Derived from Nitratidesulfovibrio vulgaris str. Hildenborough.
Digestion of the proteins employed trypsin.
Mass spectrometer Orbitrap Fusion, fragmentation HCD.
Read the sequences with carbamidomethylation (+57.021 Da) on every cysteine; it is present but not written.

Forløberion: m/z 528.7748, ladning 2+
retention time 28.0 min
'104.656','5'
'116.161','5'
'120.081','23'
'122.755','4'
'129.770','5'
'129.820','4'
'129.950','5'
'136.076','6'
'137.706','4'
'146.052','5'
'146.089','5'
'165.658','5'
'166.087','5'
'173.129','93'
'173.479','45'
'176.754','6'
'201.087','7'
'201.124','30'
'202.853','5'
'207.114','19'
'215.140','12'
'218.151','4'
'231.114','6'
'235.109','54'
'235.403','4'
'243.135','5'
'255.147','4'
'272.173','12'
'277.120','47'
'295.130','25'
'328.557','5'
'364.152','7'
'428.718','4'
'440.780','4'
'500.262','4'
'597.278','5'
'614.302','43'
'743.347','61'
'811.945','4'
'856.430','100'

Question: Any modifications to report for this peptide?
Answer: No, nothing to report.

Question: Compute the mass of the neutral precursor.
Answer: Multiplying (m/z − 1.00728) by 2 gives a neutral mass of 1055.535 Da.

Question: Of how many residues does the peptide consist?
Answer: It contains 9 residues.

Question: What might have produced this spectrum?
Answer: SILENNNPR
P(correct): 0.99

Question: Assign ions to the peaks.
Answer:
ion	m/z
y7	856.430
a2	173.129
y6	743.347
y5	614.302
b2	201.124
y2	272.173
LE-CO internal	215.140
LE internal	243.135
y5-NH3	597.278
y4	500.262
y2-NH3	255.147
y7^2	428.718

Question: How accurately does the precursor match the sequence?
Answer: The calculated m/z equals 528.7753; accordingly, the error equals -0.9 ppm.

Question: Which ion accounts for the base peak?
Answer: Ion y7 is the peak at m/z 856.430: the last 7 residues (LENNNPR), charge 1+.

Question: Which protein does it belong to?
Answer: Chemotaxis protein MotA (motA-2, Q729W8), residues 224 to 232.